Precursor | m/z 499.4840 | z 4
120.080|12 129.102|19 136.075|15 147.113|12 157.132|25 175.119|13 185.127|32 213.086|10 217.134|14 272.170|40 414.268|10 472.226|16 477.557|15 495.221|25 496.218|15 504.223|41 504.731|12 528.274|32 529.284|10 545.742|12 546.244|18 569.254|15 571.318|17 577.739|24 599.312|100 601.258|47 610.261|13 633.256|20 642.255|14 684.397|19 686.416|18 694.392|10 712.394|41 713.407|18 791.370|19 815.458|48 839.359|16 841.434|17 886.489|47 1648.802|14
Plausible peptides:
1. ERLEALEM[Oxidation]SEDM[Oxidation]EKPR (99%)
Formula: C80H135N23O32S2
Backbone bonds with an ion: 8 of 15
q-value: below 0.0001
Source protein: Endoribonuclease dcr-1 (dcr-1, P34529)
Residues whose order the peaks leave open: E1-E4, S9-E10, D11-K14
Annotation: 157.13 [internal AL-CO]; 175.12 [y1]; 185.13 [internal AL]; 272.17 [y2]; 472.23 [y8-CH4SO^2]; 495.22 [prec-NH3^4]; 504.22 [y8^2]; 528.27 [b4]; 545.74 [y9-CH4SO^2]; 571.32 [a5]; 577.74 [y9^2]; 599.31 [b5]; 610.26 [y10-CH4SO^2]; 633.26 [y10-H2O^2]; 642.26 [y10^2]; 684.40 [a6]; 694.39 [b6-H2O]; 712.39 [b6]; 791.37 [y6]; 841.43 [b7]

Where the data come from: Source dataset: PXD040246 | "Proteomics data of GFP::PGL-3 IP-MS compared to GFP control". The sample was sourced from Caenorhabditis elegans. Sample details: material: embryos; treatment: heat stress (26 °C); extract: GFP-Trap immunoprecipitation. Digestion protease: trypsin. Peptides were fragmented with HCD and the spectra were recorded on Orbitrap Exploris 480.